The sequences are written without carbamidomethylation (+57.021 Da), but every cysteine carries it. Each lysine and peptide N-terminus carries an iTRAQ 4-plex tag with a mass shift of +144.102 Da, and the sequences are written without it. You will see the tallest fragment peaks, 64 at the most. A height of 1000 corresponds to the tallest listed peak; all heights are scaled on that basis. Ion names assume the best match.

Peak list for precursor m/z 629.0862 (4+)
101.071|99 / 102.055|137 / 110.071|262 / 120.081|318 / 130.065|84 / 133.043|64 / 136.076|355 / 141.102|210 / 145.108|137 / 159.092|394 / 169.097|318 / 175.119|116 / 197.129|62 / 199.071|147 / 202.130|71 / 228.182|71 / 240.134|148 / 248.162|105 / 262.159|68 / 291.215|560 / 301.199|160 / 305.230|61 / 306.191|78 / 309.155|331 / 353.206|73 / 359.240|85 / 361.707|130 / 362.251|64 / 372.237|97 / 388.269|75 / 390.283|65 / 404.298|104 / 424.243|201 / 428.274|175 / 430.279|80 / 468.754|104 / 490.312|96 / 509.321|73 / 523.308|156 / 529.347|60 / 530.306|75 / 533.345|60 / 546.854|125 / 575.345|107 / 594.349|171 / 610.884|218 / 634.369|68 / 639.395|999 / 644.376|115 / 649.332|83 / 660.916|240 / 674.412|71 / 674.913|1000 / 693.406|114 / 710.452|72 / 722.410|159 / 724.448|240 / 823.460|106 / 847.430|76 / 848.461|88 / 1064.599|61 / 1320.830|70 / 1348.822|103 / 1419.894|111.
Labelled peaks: {"101.071": "immonium Q", "110.071": "immonium H", "120.081": "immonium F", "145.108": "cleaved tag", "159.092": "immonium W", "262.159": "b4²⁺", "291.215": "y1", "353.206": "b2", "361.707": "b6²⁺", "424.243": "b3", "428.274": "y2", "468.754": "b8²⁺", "523.308": "b4", "575.345": "y3", "594.349": "b5", "722.410": "b6", "823.460": "y5", "1064.599": "y7"}
Proposed peptide: AHAVAQVDAWQQLQTFFHK
Confidence: very strong, 99%
Other possibilities: none close
Modifications: only the fixed ones
Calculated mass: 2512.3219 Da
Precursor mass error: -2.5 ppm
Protein: Acyl-coenzyme A thioesterase 2, mitochondrial (Acot2, Q9QYR9)
Location: 429-447
Residues whose order the peaks leave open: A1-H2, V7-D8, A9-Q12, L13-Q14, T15-F16

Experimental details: Sample from Mus musculus. The sample: material: sperm; itraq mix: Cmtm4 knockout and wild type. Enzyme used for proteolysis: trypsin. The instrument in this experiment was Q Exactive.